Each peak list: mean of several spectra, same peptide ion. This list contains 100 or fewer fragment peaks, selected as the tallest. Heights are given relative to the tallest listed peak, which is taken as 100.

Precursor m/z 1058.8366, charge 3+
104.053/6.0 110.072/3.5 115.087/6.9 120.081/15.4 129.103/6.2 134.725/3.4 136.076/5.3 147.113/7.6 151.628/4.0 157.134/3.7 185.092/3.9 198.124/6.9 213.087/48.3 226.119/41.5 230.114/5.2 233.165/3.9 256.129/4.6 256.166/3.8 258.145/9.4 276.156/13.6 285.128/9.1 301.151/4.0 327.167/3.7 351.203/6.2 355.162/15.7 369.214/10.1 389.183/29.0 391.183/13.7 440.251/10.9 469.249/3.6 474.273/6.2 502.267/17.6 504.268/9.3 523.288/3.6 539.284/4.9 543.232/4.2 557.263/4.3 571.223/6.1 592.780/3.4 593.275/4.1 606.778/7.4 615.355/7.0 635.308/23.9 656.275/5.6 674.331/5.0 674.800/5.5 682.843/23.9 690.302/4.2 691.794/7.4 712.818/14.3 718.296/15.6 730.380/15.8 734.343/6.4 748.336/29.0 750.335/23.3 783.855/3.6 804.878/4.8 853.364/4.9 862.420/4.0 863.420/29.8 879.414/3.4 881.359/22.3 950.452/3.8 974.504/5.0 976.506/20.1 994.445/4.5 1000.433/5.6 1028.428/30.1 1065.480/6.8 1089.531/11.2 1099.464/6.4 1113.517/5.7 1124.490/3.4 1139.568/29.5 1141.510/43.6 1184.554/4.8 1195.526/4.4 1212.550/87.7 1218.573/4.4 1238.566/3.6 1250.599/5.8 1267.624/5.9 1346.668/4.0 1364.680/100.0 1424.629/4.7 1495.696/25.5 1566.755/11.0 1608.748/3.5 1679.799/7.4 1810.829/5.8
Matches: {"FDGNHFYFIAPDALAMPQYILDMLDEK": "firm, 99%"}
Formula: C148H212N32O42S2 | Calculated monoisotopic mass: 3173.4878 Da | Explained intensity: 81% | Bond coverage: 21 of 26 | Residues the ladder does not order: F1-H5, P11-D12
Peaks accounted for: y11 1364.68 | b10 1212.55 | int. PD 213.09 | b9 1141.51 | int. PQ 226.12 | b8 1028.43 | y7 863.42 | y9 1139.57 | b13 2+ 748.34 | int. PQY 389.18 | y5 635.31 | y11 2+ 682.84 | y6 750.34 | b7 881.36 | y8 976.51 | int. PQYI 502.27 | int. PQYILD 730.38 | int. APDA 355.16 | b6 718.30 | immonium F 120.08 | b12 2+ 712.82 | y3 391.18 | y2 276.16 | y13 1566.76 | y2-H2O 258.15 | y4 504.27 | y1 147.11 | b15 1679.80 | b10 2+ 606.78 | int. PQYIL 615.36 | int. PQ-CO 198.12 | y1-H2O 129.10 | b5 571.22 | immonium M 104.05 | y10 1267.62 | b16 1810.83 | y10-NH3 1250.60 | a9 1113.52 | a8 1000.43 | immonium Y 136.08 | y11-NH3 2+ 674.33 | a7 853.36 | b14 2+ 804.88 | a10 1184.55 | b12 1424.63 | b10-NH3 1195.53 | a6 690.30 | a5 543.23 | y11-H2O 1346.67 | int. PD-CO 185.09 | int. ALA 256.17 | b14 1608.75 | immonium H 110.07 | b9-NH3 1124.49

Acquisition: Material from Escherichia coli was analysed. Frag. method: HCD.